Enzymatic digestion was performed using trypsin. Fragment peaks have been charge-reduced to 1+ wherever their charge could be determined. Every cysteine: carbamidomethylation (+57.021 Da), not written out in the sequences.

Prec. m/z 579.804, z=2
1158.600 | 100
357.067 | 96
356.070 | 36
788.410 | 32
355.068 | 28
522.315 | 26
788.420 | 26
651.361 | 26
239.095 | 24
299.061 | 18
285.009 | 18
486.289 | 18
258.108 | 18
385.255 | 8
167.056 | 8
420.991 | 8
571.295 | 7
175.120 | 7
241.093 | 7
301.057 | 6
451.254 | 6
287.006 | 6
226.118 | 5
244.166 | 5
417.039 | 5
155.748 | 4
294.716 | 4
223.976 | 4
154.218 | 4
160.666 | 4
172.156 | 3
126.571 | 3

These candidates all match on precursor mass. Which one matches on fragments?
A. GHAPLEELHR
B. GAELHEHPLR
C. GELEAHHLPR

B = GAELHEHPLR. Matched b and y ions: 1 for A, 7 for B and 3 for C.

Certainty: very strong, 99%
Fragment matches: y1 at 175.120, y3 at 385.255, y4 at 522.315, y5 at 651.361, y6 at 788.420, y7 2+ at 451.254, b3 at 258.108, precursor-NH3 2+ at 571.295, precursor at 1158.600